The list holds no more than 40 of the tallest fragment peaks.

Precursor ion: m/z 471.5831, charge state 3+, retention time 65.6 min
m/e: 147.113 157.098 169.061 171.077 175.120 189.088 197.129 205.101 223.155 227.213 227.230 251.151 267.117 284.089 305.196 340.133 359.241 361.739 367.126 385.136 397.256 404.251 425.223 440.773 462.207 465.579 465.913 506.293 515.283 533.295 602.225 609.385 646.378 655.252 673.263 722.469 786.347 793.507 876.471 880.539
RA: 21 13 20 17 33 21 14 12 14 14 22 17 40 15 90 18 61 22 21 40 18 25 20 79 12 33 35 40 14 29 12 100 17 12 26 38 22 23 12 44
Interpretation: QGDTMSALHIALR (confidence 99%)
Theoretical neutral mass: 1411.7242 Da
Mass error: +2.3 ppm
Matched intensity: 70%
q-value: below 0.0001
Taxon: Danio rerio
Order not fixed by the main ion series: Q1-T4, H9-I10, A11-L12
Fragment ions: y5 (609.39), y5²⁺ (305.20), y8²⁺ (440.77), y3 (359.24), y8 (880.54), y9²⁺ (506.29), b4-NH3 (385.14), y6 (722.47), parent-H2O³⁺ iso1 (465.91), parent-H2O³⁺ (465.58), y1 (175.12), b7-H2O (673.26), y7 (793.51), b8-H2O (786.35), y6²⁺ (361.74), b2-NH3 (169.06), y7²⁺ (397.26), int(LH) (251.15), b3-NH3 (284.09), int(LH-CO) (223.16), b6-H2O (602.23), b9-H2O²⁺ (462.21)

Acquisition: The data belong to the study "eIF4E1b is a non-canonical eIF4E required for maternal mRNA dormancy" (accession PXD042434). Sampled organism(s): Danio rerio. The digesting enzyme was trypsin. MS/MS fragmentation: HCD.